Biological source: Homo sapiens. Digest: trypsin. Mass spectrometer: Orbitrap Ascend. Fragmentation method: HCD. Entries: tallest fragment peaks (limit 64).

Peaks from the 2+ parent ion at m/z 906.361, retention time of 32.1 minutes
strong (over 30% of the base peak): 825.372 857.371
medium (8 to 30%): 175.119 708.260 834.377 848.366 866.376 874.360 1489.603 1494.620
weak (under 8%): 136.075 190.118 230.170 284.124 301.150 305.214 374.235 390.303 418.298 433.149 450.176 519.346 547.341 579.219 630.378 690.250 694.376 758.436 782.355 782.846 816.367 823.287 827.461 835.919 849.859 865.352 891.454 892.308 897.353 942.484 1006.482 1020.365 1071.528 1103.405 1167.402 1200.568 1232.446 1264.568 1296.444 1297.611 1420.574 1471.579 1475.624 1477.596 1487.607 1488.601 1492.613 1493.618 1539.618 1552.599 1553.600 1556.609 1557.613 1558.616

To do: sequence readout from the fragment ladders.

The precursor at m/z 906.361, charge 2+, has a neutral mass of 1810.707 Da.

y series, C-terminal end first, starting from the mass of water plus a proton (19.018):
y1 175.119: +156.101 = R
y3 450.176: +275.057 = a mass that would fit C(+57.02) + D
y4 579.219: +129.043 = E
y5 708.260: +129.041 = E
y6 823.287: +115.027 = D
Gap between the last y ion and the whole peptide (MH+): 988.43 = an unassigned stretch

Reading from the N-terminal end, the b series starts at a proton (1.007):
b1 418.298: +417.291 = L/I with the terminal +304.21
b2 547.341: +129.043 = E
b3 694.376: +147.035 = M(+15.99)

Given the precursor mass, the b ion at 694.376 and the y ion at 823.287 break bonds that are 295.06 apart: an unassigned stretch

Result: (+304.21)-LEM(+15.99)[295.06]DEE[275.057]R, incomplete where a mass is shown. L is written for L/I.

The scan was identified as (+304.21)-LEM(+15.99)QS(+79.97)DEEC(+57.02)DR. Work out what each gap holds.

295.06 Da is QS(+79.97), whose residues add up to 295.057.
275.057 Da is C(+57.02)D, whose residues add up to 275.058.
The peptide's calculated mass is 1810.708 Da.

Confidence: 99%
Assigned peaks: 175.119 (y1), 305.214 (tag ion), 390.303 (a1), 418.298 (b1), 433.149 (y3-NH3), 450.176 (y3), 519.346 (a2), 547.341 (b2), 579.219 (y4), 630.378 (b3-CH4SO), 690.250 (y5-H2O), 694.376 (b3), 708.260 (y5), 758.436 (b4-CH4SO), 823.287 (y6), 857.371 (prec-H3PO4 2+), 874.360 (prec-CH4SO 2+), 891.454 (b5-H3PO4), 892.308 (y7-H3PO4), 897.353 (prec-H2O 2+), 1006.482 (b6-H3PO4), 1020.365 (y8-H3PO4), 1167.402 (y9-H3PO4), 1264.568 (b8-H3PO4), 1296.444 (y10-H3PO4), 1539.618 (b10-H3PO4)